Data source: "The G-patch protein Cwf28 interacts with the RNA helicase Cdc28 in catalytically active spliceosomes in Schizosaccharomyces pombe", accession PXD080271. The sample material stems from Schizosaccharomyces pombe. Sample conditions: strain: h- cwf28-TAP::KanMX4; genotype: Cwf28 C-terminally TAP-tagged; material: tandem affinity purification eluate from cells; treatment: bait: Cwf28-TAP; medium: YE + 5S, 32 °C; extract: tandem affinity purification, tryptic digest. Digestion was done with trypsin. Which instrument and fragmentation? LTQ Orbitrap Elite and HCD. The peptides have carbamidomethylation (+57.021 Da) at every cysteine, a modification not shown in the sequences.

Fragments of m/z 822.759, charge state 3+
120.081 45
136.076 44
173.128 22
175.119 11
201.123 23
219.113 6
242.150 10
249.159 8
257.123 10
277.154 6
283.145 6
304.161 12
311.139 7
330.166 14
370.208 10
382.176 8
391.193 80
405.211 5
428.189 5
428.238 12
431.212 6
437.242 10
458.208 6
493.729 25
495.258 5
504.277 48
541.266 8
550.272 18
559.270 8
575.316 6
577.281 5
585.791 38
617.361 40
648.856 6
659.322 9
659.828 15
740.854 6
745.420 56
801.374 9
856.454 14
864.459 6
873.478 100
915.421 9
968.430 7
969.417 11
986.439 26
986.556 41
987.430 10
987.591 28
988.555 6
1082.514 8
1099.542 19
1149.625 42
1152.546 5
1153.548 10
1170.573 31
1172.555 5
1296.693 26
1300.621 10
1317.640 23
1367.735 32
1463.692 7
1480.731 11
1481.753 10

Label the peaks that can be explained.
[(175.119, "y1 +R"), (304.161, "y2 +E"), (391.193, "y3 +S"), (504.277, "y4 +I"), (617.361, "y5 +L"), (745.420, "y6 +Q"), (873.478, "y7 +Q"), (437.242, "y7++"), (986.556, "y8 +I"), (1149.625, "y9 +Y"), (575.316, "y9++"), (1296.693, "y10 +F"), (648.856, "y10++"), (1367.735, "y11 +A"), (201.123, "b2 +SL"), (330.166, "b3 +E"), (431.212, "b4 +T"), (559.270, "b5 +Q"), (801.374, "b7 +NQ"), (915.421, "b8 +N"), (1099.542, "b10 +AI"), (1170.573, "b11 +A"), (1317.640, "b12 +F"), (856.454, "y7-NH3"), (428.238, "y7-H2O++"), (541.266, "b5-H2O"), (1082.514, "b10-NH3"), (1153.548, "b11-NH3"), (1300.621, "b12-NH3"), (1463.692, "b13-NH3"), (173.128, "a2"), (219.113, "int AF"), (242.150, "int IQ"), (249.159, "int YI-CO"), (257.123, "int QQ"), (277.154, "int YI"), (283.145, "int FY-CO"), (311.139, "int FY"), (370.208, "int IQQ"), (382.176, "int AFY"), (405.211, "int YIQ"), (428.189, "int NQNA"), (495.258, "int IAFY"), (120.081, "imm F"), (136.076, "imm Y")]

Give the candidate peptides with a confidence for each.
SLETQNQNAIAFYIQQLISER (99%)

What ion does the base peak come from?
It is y7 at m/z 873.478: the last 7 residues (QQLISER), charge 1+.

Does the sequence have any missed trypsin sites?
It has none.

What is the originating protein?
Pre-mRNA-splicing factor cwf18 (cwf18, Q9UU80), residues 115 to 135.

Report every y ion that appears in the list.
y1, y2, y3, y4, y5, y6, y7, y8, y9, y10 and y11.